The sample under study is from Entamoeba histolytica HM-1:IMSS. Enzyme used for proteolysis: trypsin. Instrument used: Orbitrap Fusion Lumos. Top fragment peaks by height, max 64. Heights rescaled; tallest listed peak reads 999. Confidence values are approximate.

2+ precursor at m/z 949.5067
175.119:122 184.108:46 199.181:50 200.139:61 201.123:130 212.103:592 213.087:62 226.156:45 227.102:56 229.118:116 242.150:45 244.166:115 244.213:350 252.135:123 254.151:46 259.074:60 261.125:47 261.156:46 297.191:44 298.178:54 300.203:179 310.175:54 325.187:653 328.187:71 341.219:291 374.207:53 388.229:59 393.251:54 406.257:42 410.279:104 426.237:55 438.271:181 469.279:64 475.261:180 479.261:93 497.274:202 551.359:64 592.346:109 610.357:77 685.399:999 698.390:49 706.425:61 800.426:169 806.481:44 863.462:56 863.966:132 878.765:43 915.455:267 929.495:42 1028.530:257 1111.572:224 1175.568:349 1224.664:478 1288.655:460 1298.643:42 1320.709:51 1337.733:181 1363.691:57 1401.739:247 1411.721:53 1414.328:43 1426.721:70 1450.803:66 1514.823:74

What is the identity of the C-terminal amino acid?
R (arginine).

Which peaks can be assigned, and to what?
y6 = 685.399, int PNL = 325.187, int PN = 212.103, y11-CH4SO = 1224.664, y11 = 1288.655, y10 = 1175.568, int NLI = 341.219, y8 = 915.455, y9 = 1028.530, y12 = 1401.739, y10-CH4SO = 1111.572, b5 = 497.274, y12-CH4SO = 1337.733, int PNLI = 438.271, y4 = 475.261, y7 = 800.426, int IS = 201.123, b3-H2O = 252.135, y1 = 175.119, int LD = 229.118, b6-H2O = 592.346, b5-H2O = 479.261, b6 = 610.357, y13 = 1514.823, int PNLIL = 551.359, a5 = 469.279, int DP = 213.087, y3 = 388.229, y15²⁺ = 863.462, int TPNL = 426.237, int PIS = 298.178, int ILM(ox) = 374.207, int PNLILM(ox) = 698.390, int LM(ox) = 261.125, int PN-CO = 184.108, a3 = 242.150, b8-CH4SO = 806.481

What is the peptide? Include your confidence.
ATPNLILM(ox)LDDPISNVR (0.99)